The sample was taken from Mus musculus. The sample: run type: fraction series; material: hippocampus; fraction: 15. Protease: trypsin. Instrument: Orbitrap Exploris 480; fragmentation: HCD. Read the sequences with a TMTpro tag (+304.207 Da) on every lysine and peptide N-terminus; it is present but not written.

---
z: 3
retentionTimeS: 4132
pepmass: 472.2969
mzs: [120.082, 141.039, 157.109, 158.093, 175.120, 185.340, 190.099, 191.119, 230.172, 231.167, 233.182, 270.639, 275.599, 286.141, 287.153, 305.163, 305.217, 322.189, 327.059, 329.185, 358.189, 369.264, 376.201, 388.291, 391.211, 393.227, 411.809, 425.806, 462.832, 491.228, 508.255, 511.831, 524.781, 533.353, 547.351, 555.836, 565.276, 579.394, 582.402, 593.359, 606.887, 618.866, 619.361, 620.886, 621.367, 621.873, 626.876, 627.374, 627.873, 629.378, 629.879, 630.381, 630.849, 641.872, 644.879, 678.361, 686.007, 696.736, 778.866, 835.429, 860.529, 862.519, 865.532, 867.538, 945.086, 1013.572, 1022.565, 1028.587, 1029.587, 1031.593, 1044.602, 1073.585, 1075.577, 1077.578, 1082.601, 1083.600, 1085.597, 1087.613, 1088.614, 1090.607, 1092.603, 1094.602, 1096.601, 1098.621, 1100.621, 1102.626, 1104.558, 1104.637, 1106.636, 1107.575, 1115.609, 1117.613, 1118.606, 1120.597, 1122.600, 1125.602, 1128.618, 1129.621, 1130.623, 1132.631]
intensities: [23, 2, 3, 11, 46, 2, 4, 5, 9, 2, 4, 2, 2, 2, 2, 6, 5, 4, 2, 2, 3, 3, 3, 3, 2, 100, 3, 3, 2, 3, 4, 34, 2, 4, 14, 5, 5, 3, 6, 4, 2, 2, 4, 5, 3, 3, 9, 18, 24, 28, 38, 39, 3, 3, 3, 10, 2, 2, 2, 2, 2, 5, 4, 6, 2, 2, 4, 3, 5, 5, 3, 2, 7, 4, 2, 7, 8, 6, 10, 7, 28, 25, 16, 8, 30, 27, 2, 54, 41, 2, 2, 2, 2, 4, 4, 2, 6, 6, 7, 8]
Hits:
1) KIGDAFR - high
Calculated mass: 1413.8589 Da; Mass error: +7.0 ppm; Matched intensity: 31%; Backbone bonds with an ion: 6 of 6; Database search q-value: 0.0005; From protein: Alpha-aminoadipic semialdehyde dehydrogenase (Aldh7a1, Q9DBF1); Protein positions: 116-122; Taxon: Mus musculus; Order not shown by the fragments: none
Fragment annotation:
- imm. F, 120.08
- y1-18, 157.11
- y1-17, 158.09
- y1, 175.12
- internal-IGD, 286.14
- y2-17, 305.16
- whole tag, 305.22
- y2, 322.19
- b1^2, 369.26
- y3-17, 376.20
- y3, 393.23
- b2^2, 425.81
- y4-17, 491.23
- y4, 508.26
- b4^2, 511.83
- b5^2, 547.35
- y5, 565.28
- b6^2, 620.89
- y6, 678.36